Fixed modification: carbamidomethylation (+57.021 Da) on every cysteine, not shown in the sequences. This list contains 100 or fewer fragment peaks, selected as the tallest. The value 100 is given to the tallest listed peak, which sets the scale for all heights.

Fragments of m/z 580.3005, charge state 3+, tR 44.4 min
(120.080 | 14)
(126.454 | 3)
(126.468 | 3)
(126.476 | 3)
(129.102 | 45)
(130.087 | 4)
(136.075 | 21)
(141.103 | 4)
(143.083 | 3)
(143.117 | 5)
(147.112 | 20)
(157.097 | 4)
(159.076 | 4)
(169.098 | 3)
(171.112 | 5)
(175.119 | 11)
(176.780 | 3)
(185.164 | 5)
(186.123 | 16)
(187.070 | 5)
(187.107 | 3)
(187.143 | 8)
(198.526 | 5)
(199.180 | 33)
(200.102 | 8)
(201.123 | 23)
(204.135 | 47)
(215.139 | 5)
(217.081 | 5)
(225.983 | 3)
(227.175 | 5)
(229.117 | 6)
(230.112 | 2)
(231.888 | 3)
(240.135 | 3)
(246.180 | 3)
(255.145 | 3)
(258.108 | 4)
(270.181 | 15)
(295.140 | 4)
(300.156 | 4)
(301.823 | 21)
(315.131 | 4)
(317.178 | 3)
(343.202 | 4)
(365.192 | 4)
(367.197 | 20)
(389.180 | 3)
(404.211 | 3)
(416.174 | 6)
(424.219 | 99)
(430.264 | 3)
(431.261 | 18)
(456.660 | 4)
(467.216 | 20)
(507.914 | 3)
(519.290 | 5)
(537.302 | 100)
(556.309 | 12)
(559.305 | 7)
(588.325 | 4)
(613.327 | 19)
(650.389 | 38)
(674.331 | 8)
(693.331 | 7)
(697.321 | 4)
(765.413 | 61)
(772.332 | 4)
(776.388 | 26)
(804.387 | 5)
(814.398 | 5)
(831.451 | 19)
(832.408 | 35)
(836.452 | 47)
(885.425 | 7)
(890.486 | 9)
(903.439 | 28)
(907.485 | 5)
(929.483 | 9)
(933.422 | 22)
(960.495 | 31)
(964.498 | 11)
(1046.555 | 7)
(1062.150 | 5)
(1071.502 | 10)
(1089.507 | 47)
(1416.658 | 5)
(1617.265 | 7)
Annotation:
| m/z | ion |
|---|---|
| 147.112 | y1 +K |
| 204.135 | y2 +G |
| 367.197 | y3 +Y |
| 424.219 | y4 +G |
| 537.302 | y5 +L |
| 650.389 | y6 +I |
| 765.413 | y7 +D |
| 836.452 | y8 +A |
| 907.485 | y9 +A |
| 964.498 | y10 +G |
| 317.178 | b3 +SKT |
| 430.264 | b4 +I |
| 559.305 | b5 +E |
| 674.331 | b6 +D |
| 832.408 | b8 +TG |
| 903.439 | b9 +A |
| 1089.507 | b11 +AD |
| 129.102 | y1-H2O |
| 130.087 | y1-NH3 |
| 186.123 | y2-H2O |
| 187.107 | y2-NH3 |
| 300.156 | b3-NH3 |
| 814.398 | b8-H2O |
| 885.425 | b9-H2O |
| 1071.502 | b11-H2O |
| 143.117 | int. LG-CO |
| 159.076 | int. TG |
| 171.112 | int. LG |
| 187.070 | int. AD |
| 187.143 | int. TI-CO |
| 199.180 | int. IL-CO |
| 200.102 | int. GAA |
| 201.123 | int. DI-CO |
| 215.139 | int. TI |
| 217.081 | int. DT |
| 227.175 | int. IL |
| 229.117 | int. DI |
| 230.112 | int. TGA |
| 258.108 | int. AAD |
| 315.131 | int. GAAD |
| 136.075 | imm. Y |
Likeliest peptide: SKTIEDTGAADILGYGK
Match confidence: 99%
Next best: nothing close
Precursor error: +0.7 ppm
Matched intensity: 68%
Cleavages seen: 14 of 16
Neutral mass: 1737.880 Da

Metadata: The sample comes from Sordaria macrospora. Proteogenomics study refining the genome annotation of the model fungus Sordaria macrospora by combining database searches, six-frame translation and de novo peptide sequencing. Wild-type mycelium was grown in different media (BMM, CM, SWG) and for different times (2 to 7 days) to cover developmental and physiological states, including detection of A-to-I RNA editing events. Conditions of this sample: strain: R19027 (wild type); genotype: wild type; genome: PRJNA391581; material: mycelium; time: 7 days; medium: BMM liquid medium; method: trypsin digestion, pH 8. Enzymatic digestion was performed using trypsin.